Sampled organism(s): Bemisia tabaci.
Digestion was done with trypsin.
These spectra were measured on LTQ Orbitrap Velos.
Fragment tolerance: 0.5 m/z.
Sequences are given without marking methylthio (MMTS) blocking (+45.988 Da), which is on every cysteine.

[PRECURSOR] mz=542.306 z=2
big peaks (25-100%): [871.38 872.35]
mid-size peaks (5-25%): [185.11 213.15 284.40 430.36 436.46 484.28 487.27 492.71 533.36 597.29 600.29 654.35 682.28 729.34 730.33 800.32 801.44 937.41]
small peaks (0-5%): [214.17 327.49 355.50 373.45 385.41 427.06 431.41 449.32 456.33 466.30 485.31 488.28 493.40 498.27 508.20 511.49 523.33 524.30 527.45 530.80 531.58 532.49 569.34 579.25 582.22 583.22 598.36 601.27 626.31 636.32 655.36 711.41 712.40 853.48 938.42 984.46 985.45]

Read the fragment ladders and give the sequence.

Precursor neutral mass is 1082.597 Da (m/z 542.306, charge state 2+).

y ions read from the C-terminal end; the starting point is water plus a proton (19.018):
y? 430.36: +411.34 = a gap, left open
y? 487.27: +56.91 = G
y? 600.29: +113.02 = L/I
y? 729.34: +129.05 = E
y? 800.32: +70.98 = A
y? 871.38: +71.06 = A
y? 984.46: +113.08 = L/I
From the last y ion to the intact peptide (MH+): 99.14 = V

The b-ion series, read from the N-terminus, with a start of 1.007 (one proton):
b2 213.15: +212.14 = a gap (could be D + P, or L/I + V, in either order)
b? 484.28: +271.13 = a gap (could be D + R, in either order)
b? 597.29: +113.01 = L/I
b? 654.35: +57.06 = G
b? 711.41: +57.06 = G
b? 937.41: +226.00 = a gap (could be E + P, or L/I + L/I, in either order)
Going from the last b ion to the whole peptide (MH+ minus water): 128.18 = K/Q

These singly charged ions give only part of the sequence: VLAAELGG<226.00>(K/Q). Mass does not tell L from I, so L stands for either.

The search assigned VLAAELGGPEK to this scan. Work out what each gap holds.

- PE: calculated 226.095, observed 226.00
Whole peptide: calculated 1082.597 Da, measured 1082.597.

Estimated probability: 99%
Ions assigned: 185.11 a2, 213.15 b2, 430.36 y4, 431.41 y4 isotope, 484.28 b5, 485.31 b5 isotope, 487.27 y5, 488.28 y5 isotope, 492.71 y10++, 533.36 precursor-H2O++, 582.22 y6-H2O, 583.22 y6-H2O isotope, 597.29 b6, 598.36 b6 isotope, 600.29 y6, 601.27 y6 isotope, 654.35 b7, 655.36 b7 isotope, 711.41 b8, 729.34 y7, 730.33 y7 isotope, 800.32 y8, 801.44 y8 isotope, 871.38 y9, 872.35 y9 isotope, 937.41 b10, 938.42 b10 isotope, 984.46 y10, 985.45 y10 isotope